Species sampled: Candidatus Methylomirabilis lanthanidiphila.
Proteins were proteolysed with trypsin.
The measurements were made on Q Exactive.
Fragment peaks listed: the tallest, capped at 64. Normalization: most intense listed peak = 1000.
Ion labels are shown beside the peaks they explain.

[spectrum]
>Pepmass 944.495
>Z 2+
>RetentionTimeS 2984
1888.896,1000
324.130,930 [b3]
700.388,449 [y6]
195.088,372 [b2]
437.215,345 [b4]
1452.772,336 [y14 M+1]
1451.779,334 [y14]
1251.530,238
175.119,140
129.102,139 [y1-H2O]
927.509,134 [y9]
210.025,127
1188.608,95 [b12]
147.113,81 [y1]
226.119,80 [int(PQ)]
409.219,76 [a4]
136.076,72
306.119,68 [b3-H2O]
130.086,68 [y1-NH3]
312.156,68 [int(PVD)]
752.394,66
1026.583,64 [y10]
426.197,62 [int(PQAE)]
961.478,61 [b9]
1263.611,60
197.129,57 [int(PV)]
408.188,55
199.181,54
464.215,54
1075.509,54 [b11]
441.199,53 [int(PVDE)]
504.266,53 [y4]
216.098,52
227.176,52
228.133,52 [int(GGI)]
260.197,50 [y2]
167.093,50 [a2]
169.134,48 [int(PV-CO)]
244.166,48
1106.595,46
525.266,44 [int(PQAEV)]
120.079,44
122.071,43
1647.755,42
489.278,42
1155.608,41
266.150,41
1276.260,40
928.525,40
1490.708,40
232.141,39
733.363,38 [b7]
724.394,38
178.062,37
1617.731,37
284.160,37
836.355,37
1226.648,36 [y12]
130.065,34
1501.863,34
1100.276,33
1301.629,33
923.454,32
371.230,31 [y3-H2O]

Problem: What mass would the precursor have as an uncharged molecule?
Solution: 1886.975 Da, which is the difference m/z − 1.00728 multiplied by 2.

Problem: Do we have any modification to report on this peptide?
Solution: No, nothing to report.

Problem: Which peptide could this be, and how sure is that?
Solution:
- GHELPQAEVGGIPVDELK: firm, 99%

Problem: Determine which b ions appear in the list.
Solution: b2, b3, b4, b7, b9, b11 and b12.

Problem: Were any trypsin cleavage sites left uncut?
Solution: Zero.